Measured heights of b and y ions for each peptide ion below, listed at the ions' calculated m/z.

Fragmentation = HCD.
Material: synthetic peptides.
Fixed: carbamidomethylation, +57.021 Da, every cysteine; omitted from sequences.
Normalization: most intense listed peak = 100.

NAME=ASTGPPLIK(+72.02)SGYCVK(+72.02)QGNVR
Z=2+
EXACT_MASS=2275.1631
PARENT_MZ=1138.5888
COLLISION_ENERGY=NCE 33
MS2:
175.119 / 38% <y1>
388.230 / 6% <y3>
445.252 / 26% <y4>
573.310 / 26% <y5>
624.335 / 15% <b7>
737.419 / 12% <b8>
773.426 / 41% <y6>
872.495 / 16% <y7>
1009.030 / 100% <y17^2+>
1195.589 / 20% <y9>
1252.610 / 30% <y10>

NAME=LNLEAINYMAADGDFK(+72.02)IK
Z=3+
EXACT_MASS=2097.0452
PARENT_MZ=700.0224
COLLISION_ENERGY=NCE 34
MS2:
147.113 / 15% <y1>
228.134 / 63% <b2>
260.197 / 18% <y2>
341.218 / 13% <b3>
460.313 / 33% <y3>
470.261 / 10% <b4>
483.251 / 1% <y8^2+>
541.298 / 34% <b5>
607.381 / 48% <y4>
654.382 / 16% <b6>
722.408 / 13% <y5>
768.425 / 37% <b7>
779.430 / 78% <y6>
894.457 / 85% <y7>
931.488 / 46% <b8>
965.494 / 83% <y8>
1036.531 / 100% <y9>
1062.529 / 3% <b9>
1167.571 / 24% <y10>
1330.635 / 7% <y11>
1444.678 / 4% <y12>

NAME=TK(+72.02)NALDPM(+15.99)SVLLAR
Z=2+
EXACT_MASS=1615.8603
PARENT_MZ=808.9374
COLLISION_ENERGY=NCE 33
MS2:
175.119 / 51% <y1>
246.156 / 11% <y2>
302.171 / 68% <b2>
359.240 / 11% <y3>
416.214 / 31% <b3>
451.760 / 7% <y8^2+>
472.324 / 12% <y4>
487.251 / 34% <b4>
571.393 / 3% <y5>
600.335 / 3% <b5>
658.356 / 3% <y12^2+>
658.425 / 4% <y6>
715.362 / 6% <b6>
805.460 / 4% <y7>
902.513 / 100% <y8>
1017.540 / 34% <y9>
1130.624 / 29% <y10>
1201.661 / 16% <y11>
1315.704 / 37% <y12>

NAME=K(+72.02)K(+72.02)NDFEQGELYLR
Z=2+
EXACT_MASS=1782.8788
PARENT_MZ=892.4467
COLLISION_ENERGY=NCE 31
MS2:
175.119 / 53% <y1>
288.203 / 13% <y2>
401.239 / 55% <b2>
451.266 / 46% <y3>
504.261 / 14% <y8^2+>
515.282 / 17% <b3>
564.350 / 23% <y4>
630.309 / 15% <b4>
693.393 / 14% <y5>
750.414 / 44% <y6>
777.378 / 14% <b5>
792.389 / 1% <y12^2+>
878.473 / 47% <y7>
906.420 / 7% <b6>
1007.516 / 19% <y8>
1154.584 / 54% <y9>
1269.611 / 27% <y10>
1333.627 / 2% <b10>
1383.654 / 100% <y11>
1583.770 / 12% <y12>

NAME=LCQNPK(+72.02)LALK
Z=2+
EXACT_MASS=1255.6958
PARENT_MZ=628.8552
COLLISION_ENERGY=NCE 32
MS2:
147.113 / 100% <y1>
260.197 / 95% <y2>
274.122 / 1% <b2>
331.234 / 22% <y3>
371.247 / 5% <y6^2+>
444.318 / 25% <y4>
463.742 / 2% <b7^2+>
492.298 / 7% <y8^2+>
555.802 / 3% <b9^2+>
644.434 / 6% <y5>
741.487 / 73% <y6>
855.530 / 34% <y7>
983.588 / 38% <y8>
997.514 / 2% <b8>

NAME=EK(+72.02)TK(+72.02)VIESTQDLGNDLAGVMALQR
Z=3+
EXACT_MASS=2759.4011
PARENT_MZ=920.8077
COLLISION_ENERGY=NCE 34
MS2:
175.119 / 46% <y1>
303.178 / 19% <y2>
330.166 / 16% <b2>
416.262 / 21% <y3>
431.214 / 9% <b3>
487.299 / 25% <y4>
530.282 / 7% <b8^2+>
618.339 / 54% <y5>
631.330 / 12% <b4>
717.408 / 14% <y6>
730.398 / 31% <b5>
774.429 / 100% <y7>
843.482 / 17% <b6>
845.466 / 92% <y8>
958.550 / 34% <y9>
972.525 / 10% <b7>
1073.577 / 22% <y10>
1187.620 / 20% <y11>
1229.623 / 6% <b22^2+>
1244.642 / 55% <y12>
1357.726 / 7% <y13>
1472.753 / 12% <y14>